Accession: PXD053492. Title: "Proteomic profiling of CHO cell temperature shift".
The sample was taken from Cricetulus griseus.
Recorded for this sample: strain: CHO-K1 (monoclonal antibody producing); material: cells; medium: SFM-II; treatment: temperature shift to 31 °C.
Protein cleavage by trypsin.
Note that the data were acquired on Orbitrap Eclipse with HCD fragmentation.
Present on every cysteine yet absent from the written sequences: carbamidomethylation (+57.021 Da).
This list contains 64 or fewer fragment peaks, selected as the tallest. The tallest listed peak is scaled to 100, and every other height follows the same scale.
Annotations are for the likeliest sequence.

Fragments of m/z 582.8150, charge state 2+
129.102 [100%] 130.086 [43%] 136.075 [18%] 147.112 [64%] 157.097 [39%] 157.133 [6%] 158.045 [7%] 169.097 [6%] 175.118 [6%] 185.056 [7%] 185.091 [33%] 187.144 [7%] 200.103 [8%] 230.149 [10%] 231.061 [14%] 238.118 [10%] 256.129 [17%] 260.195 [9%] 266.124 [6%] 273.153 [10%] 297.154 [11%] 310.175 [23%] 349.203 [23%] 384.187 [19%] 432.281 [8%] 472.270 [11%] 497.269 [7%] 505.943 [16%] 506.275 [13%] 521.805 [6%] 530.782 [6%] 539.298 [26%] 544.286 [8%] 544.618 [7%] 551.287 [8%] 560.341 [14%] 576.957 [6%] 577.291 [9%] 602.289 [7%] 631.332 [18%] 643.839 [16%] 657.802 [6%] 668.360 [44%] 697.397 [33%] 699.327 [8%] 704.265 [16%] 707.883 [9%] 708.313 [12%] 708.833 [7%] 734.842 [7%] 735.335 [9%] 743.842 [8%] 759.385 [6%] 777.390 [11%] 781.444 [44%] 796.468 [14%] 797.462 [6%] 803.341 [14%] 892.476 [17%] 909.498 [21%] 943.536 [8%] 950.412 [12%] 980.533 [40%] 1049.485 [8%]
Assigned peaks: 129.102: y1-H2O | 147.112: y1 | 781.444: y7 | 668.360: y6 | 130.086: y1-NH3 | 980.533: y9 | 157.097: a2 | 185.091: b2 | 539.298: y10 2+ | 310.175: y2 | 909.498: y8 | 384.187: b4 | 136.075: imm Y | 256.129: b3 | 892.476: y8-NH3 | 297.154: internal-PAQ | 238.118: b3-H2O | 200.103: internal-AQ | 497.269: b5 | 530.782: y10-NH3 2+ | 169.097: internal-PA
Peptide call: SPAQLGSTIYK
Assignment confidence: 0.99
PTMs: none | Formula: C52H85N13O17 | Theoretical neutral mass: 1163.6186 Da | Error: -2.7 ppm | Share of listed intensity explained: 57% | Cleavages seen: 7 of 10 | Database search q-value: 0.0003 | Protein: Succinate--CoA ligase [ADP/GDP-forming] subunit alpha, mitochondrial (Suclg1, A0A8C2LLF2) | Protein positions: 328-338 | Taxon: Cricetulus griseus | Observed mass: 1163.615 Da | Specificity: one end was not made by the enzyme